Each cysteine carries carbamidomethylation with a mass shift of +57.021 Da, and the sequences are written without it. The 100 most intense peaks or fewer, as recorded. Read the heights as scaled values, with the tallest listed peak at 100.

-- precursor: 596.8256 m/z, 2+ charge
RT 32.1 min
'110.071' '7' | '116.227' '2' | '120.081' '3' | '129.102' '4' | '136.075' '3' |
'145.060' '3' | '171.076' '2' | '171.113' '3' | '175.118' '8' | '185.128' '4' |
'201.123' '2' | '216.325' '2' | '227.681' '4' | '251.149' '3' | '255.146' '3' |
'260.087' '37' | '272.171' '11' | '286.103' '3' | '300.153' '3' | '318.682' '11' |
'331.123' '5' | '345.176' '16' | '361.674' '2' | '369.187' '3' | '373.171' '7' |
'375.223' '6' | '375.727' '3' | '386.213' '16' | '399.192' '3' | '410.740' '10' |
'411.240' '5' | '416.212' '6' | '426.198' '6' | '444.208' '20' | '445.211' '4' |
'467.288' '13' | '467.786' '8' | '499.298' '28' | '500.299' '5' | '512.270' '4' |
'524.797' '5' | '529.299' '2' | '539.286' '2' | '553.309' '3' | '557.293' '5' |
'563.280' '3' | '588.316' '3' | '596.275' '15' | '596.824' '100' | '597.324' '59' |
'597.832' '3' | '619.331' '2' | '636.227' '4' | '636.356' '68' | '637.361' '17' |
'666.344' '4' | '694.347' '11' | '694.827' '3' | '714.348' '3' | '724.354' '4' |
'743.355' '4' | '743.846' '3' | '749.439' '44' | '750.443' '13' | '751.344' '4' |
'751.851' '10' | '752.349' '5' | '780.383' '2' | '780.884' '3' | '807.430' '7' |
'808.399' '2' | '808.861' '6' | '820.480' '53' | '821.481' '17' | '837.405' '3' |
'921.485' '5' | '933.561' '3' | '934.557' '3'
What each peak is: 175.12 (y1 +R); 272.17 (y2 +P); 386.21 (y3 +N); 499.30 (y4 +I); 636.36 (y5 +H); 318.68 (y5²⁺); 749.44 (y6 +L); 375.22 (y6²⁺); 820.48 (y7 +A); 410.74 (y7²⁺); 933.56 (y8 +I); 467.29 (y8²⁺); 524.80 (y9²⁺ +D); 553.31 (y10²⁺ +G); 145.06 (b2 +SG); 260.09 (b3 +D); 373.17 (b4 +I); 444.21 (b5 +A); 557.29 (b6 +L); 694.35 (b7 +H); 807.43 (b8 +I); 921.49 (b9 +N); 255.15 (y2-NH3); 369.19 (y3-NH3); 619.33 (y5-NH3); 426.20 (b5-H2O); 539.29 (b6-H2O); 345.18 (a4); 416.21 (a5); 529.30 (a6); 588.32 (precursor-NH3²⁺); 596.82 (precursor²⁺); 185.13 (int IA); 251.15 (int LH); 300.15 (int DIA); 110.07 (imm H); 375.73 (y6²⁺ M+1); 411.24 (y7²⁺ M+1); 445.21 (b5 M+1); 467.79 (y8²⁺ M+1); 500.30 (y4 M+1); 597.32 (precursor²⁺ M+1); 637.36 (y5 M+1); 750.44 (y6 M+1); 821.48 (y7 M+1); 934.56 (y8 M+1)
Peptide: SGDIALHINPR, very high, 99%
Precursor error: +0.5 ppm | Backbone bonds with an ion: 10 of 10 | Source protein: Galectin-4 (LGALS4, P56470) | Residues: 230-240 | Neutral mass: 1191.637 Da | Specificity: one end was not made by the enzyme | Residues the ladder does not order: none

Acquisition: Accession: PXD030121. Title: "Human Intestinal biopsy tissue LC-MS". Sample species: Homo sapiens. Sample details: material: colon biopsy tissue; clinical group: severe ulcerative colitis; treatment: none (no infliximab history). Proteins were cut into peptides with trypsin. Spectra were recorded on Orbitrap Exploris 480 using HCD fragmentation.